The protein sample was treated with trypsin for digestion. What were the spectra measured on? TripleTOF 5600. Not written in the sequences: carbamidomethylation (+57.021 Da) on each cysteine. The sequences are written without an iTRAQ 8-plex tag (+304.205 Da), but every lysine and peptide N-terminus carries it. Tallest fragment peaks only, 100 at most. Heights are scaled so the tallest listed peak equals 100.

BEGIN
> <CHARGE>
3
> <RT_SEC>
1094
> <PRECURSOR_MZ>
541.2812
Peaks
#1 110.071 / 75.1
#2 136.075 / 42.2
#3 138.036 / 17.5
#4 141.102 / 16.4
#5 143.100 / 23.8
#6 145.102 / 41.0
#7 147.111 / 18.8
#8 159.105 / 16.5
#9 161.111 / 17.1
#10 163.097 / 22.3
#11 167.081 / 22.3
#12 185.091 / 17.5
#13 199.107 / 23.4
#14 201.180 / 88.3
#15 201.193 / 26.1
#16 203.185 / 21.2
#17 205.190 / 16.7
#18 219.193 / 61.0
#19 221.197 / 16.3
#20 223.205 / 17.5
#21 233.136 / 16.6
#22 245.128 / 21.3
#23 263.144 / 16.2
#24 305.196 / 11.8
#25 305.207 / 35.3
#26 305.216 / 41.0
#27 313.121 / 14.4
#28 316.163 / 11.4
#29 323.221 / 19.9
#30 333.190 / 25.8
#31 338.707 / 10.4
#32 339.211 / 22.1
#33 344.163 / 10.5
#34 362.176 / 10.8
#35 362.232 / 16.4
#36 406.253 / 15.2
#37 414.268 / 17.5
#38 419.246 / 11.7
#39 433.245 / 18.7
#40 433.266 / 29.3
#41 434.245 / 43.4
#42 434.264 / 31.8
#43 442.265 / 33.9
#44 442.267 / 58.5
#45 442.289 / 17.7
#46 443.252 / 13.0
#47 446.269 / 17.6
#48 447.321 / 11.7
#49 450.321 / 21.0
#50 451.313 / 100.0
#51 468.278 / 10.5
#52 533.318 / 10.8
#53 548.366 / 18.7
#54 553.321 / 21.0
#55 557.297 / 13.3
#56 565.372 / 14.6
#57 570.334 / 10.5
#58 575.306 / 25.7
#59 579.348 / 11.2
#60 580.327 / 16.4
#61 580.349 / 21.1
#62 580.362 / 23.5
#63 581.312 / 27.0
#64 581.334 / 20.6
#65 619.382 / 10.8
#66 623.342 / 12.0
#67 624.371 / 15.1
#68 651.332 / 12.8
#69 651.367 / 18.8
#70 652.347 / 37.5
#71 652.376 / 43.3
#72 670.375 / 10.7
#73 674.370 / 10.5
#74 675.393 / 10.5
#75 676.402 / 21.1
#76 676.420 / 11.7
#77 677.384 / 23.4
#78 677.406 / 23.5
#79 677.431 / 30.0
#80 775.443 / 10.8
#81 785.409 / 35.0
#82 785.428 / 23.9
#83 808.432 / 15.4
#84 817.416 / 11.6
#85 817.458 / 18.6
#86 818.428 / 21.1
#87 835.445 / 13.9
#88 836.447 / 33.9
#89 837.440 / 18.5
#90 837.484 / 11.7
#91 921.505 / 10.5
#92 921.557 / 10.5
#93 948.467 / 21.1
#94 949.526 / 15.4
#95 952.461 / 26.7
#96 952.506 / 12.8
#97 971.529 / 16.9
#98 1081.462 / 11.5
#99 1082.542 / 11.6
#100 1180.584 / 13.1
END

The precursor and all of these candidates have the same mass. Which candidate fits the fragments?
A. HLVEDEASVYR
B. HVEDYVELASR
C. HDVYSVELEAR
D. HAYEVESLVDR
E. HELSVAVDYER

The peptide is HVEDYVELASR (B). b and y ions with a match: 2 for A, 11 for B, 3 for C, 3 for D and 2 for E.

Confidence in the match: 99%
Assigned peaks:
immonium H: 110.071
b1: 442.267
b3-H2O: 652.376
immonium Y: 136.075
intact tag: 305.207
b4: 785.409
y8: 952.461
y3: 333.190
y5: 575.306
y2-NH3: 245.128
b5: 948.467
y7: 837.440
y4: 446.269
a1: 414.268
y5-H2O: 557.297
y10: 1180.584
y3-NH3: 316.163
b3: 670.375
y6: 674.370